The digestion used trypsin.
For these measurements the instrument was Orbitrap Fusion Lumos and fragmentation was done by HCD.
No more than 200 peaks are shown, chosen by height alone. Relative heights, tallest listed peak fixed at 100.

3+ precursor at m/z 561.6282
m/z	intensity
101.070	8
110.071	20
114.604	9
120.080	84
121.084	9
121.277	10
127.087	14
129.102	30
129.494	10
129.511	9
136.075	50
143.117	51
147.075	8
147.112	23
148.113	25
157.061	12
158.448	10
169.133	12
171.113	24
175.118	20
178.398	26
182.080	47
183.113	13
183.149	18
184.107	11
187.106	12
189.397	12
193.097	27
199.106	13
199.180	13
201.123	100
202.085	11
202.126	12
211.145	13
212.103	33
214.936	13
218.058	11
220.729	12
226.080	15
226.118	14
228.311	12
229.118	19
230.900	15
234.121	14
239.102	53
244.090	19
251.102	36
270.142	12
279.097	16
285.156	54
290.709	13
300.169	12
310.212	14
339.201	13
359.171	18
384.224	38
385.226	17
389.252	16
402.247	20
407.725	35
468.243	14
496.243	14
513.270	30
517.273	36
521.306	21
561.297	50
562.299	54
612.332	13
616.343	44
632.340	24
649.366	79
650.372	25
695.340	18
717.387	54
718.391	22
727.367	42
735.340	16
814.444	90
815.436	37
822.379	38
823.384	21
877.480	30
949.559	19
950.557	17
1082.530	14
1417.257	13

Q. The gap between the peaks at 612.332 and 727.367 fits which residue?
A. Spacing 115.035 -> aspartate (D), residue mass 115.027.

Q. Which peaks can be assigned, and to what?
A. y7 814.444, y6 717.387, b2 285.156, a1 143.117, y5 616.343, b6 727.367, b3 384.224, y4 517.273, y7++ 407.725, b4 513.270, b1 171.113, y6 iso1 718.391, y1 175.118, y3 402.247, b3 iso1 385.226, b4-NH3 496.243, b5 612.332

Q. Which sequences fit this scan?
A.
  [Carbamidomethyl]-LNVEVDAAPTVDLNR, 90%

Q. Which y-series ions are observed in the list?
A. y1, y3, y4, y5, y6 and y7.

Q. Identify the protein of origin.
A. Keratin, type I cuticular Ha1 (KRT31, Q15323), residues 209 to 223.

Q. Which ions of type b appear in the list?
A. b1, b2, b3, b4, b5 and b6.

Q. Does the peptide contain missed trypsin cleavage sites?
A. No, none.